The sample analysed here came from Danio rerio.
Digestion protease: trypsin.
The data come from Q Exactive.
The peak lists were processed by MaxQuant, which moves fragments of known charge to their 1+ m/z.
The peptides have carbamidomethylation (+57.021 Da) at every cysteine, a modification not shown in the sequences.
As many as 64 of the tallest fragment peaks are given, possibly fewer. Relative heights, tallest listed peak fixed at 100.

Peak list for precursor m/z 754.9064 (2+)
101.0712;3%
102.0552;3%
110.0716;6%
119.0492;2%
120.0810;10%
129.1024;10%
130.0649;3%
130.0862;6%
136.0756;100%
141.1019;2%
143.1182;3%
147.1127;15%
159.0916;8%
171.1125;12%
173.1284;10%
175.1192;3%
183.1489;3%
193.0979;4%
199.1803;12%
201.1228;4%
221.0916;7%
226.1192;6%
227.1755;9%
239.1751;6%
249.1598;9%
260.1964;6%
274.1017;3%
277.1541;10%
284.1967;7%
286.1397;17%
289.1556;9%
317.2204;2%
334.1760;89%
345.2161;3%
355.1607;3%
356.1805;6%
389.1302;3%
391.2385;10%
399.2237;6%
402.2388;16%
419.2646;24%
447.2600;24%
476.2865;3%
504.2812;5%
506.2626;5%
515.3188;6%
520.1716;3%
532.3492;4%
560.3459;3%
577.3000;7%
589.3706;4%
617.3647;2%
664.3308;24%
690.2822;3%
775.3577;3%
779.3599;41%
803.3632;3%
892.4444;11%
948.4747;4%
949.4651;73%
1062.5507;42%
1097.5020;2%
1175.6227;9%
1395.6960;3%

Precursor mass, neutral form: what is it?
1507.798 Da, found by subtracting 1.00728 from the m/z and multiplying the difference by 2.

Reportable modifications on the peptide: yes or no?
Yep: deamidation on N8.

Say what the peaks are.
147.1127  y1
260.1964  y2
391.2385  y3
506.2626  y4
577.3000  y5
664.3308  y6
779.3599  y7
892.4444  y8
949.4651  y9
1062.5507  y10
1175.6227  y11
171.1125  b2
334.1760  b3
447.2600  b4
560.3459  b5
617.3647  b6
129.1024  y1-H2O
130.0862  y1-NH3
143.1182  a2
419.2646  a4
532.3492  a5
589.3706  a6
193.0979  GY-CO internal
199.1803  LL-CO internal
221.0916  GY internal
227.1755  LL internal
249.1598  YL-CO internal
274.1017  N[+0.9840]SA internal
277.1541  YL internal
284.1967  LLG internal
286.1397  GLN[+0.9840] internal
389.1302  N[+0.9840]SAD internal
399.2237  LGLN[+0.9840] internal
136.0756  imm(Y)

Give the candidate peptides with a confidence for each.
* IGYLLGLN[+0.9840]SADMLK	0.99

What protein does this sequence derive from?
Myosin, heavy polypeptide 1.2, skeletal muscle (myhz1.2, A0A8M9QEC8), residues 388 to 401 (shared; other genes: 1).